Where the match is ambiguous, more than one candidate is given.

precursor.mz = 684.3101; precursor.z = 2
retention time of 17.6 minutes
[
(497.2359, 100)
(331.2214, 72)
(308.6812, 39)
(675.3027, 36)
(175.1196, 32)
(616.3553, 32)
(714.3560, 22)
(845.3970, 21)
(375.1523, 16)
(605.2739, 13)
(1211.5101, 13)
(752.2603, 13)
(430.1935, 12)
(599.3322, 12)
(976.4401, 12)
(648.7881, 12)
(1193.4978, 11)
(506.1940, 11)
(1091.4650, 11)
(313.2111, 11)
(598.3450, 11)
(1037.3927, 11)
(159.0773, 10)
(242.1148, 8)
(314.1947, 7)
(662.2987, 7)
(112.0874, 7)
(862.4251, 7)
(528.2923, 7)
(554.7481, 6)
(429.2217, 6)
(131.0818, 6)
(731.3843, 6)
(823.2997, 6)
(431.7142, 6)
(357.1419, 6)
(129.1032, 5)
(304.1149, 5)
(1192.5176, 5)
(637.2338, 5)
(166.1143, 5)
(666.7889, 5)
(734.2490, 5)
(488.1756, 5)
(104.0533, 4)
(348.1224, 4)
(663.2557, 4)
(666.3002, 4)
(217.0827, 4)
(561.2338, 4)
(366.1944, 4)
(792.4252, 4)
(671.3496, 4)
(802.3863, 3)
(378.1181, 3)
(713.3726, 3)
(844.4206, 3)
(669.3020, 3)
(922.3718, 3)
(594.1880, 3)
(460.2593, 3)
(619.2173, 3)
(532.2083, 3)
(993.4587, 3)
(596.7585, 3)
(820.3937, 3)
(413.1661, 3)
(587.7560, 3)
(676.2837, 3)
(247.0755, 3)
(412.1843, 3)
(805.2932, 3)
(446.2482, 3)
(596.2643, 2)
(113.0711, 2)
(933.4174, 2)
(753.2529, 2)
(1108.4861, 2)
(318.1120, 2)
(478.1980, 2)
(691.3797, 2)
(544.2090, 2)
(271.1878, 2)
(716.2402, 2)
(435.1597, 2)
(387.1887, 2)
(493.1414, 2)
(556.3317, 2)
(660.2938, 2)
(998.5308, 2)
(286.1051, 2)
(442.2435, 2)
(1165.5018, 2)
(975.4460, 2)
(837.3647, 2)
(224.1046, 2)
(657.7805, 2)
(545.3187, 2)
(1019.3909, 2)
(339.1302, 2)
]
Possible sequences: {"ASTDMMDAVDRR": "99%"}
Mass error: +6.4 ppm | Intensity explained: 78% | Backbone bonds with an ion: 11 of 11 | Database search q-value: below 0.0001 | Source protein: Siroheme decarboxylase alpha subunit (ahbA, Q72DS5) | Taxon: Nitratidesulfovibrio vulgaris | Stretches of unproven order: none
Marked peaks: 175.12 y1, 331.22 y2, 446.25 y3, 545.32 y4, 616.36 y5, 731.38 y6, 366.19 y6^2+, 862.43 y7, 431.71 y7^2+, 993.46 y8, 497.24 y8^2+, 1108.49 y9, 554.75 y9^2+, 605.27 y10^2+, 648.79 y11^2+, 159.08 b2, 375.15 b4, 506.19 b5, 637.23 b6, 752.26 b7, 823.30 b8, 922.37 b9, 1037.39 b10, 1193.50 b11, 313.21 y2-18, 314.19 y2-17, 429.22 y3-17, 528.29 y4-17, 598.35 y5-18, 599.33 y5-17, 713.37 y6-18, 714.36 y6-17, 844.42 y7-18, 845.40 y7-17, 975.45 y8-18, 976.44 y8-17, 1091.47 y9-17, 1192.52 y10-17, 596.26 y10-18^2+, 596.76 y10-17^2+, 242.11 b3-18, 357.14 b4-18, 619.22 b6-18, 734.25 b7-18, 805.29 b8-18, 1019.39 b10-18, 131.08 a2, 478.20 a5, 1165.50 a11, 675.30 precursor-18^2+, 217.08 TD internal, 247.08 DM internal, 286.11 STD-18 internal, 304.11 STD internal, 318.11 MDA internal, 348.12 TDM internal, 378.12 DMM internal, 442.24 AVDR internal, 493.14 DMMD internal, 104.05 imm. M, 112.09 imm. R-17

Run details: The study covers Nitratidesulfovibrio vulgaris str. Hildenborough and Methanococcus maripaludis S2. Peptides were produced with trypsin as the protease. Fragment spectra were generated by HCD and measured on Orbitrap Exploris 480.